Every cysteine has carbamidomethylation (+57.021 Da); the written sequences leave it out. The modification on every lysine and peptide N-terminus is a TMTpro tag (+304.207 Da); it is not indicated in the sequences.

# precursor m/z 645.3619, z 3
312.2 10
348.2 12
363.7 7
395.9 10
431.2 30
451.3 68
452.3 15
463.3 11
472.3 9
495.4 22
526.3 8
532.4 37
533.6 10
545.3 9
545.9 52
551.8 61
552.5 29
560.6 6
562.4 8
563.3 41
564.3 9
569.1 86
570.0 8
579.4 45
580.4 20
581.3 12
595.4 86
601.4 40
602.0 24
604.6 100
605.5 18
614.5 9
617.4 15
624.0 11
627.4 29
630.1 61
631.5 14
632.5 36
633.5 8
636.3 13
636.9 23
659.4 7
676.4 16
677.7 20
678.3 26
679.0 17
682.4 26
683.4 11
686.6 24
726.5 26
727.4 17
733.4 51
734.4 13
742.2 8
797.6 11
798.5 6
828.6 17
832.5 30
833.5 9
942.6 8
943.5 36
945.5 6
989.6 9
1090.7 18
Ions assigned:
604.6	b3+
630.1	b10++
551.8	b8++
733.4	y6+
563.3	y4+
601.4	b9++
832.5	y7+
686.6	b11++
495.4	b7++
605.5	b3+ 13C
676.4	y5+
734.4	y6+ 13C
463.3	a2+
545.3	y4-H2O+
564.3	y4+ 13C
989.6	b7+
833.5	y7+ 13C
659.4	y5-NH3+
945.5	y8+
Proposed sequence: SVLDAAQIVGLN[+0.9840]CLR
Assignment confidence: 85%
Competing matches: none found
Calculated mass: 1933.0627 Da; Mass error: +0.6 ppm; Matched intensity: 35%; Cleavages seen: 6 of 14; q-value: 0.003; Observed mass: 1933.064 Da; Stretches of unproven order: S1-L3, D4-Q7, N12-R15

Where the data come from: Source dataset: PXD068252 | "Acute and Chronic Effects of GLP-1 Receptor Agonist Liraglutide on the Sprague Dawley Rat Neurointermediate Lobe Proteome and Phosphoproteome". Sampled organism(s): Rattus norvegicus. Recorded for this sample: material: neurointermediate lobe of pituitary; strain: Sprague Dawley; fraction: 12. Peptides were produced with trypsin as the protease. Setup: Orbitrap Fusion Lumos, CID. MS2 resolution: low (0.5 m/z tolerance).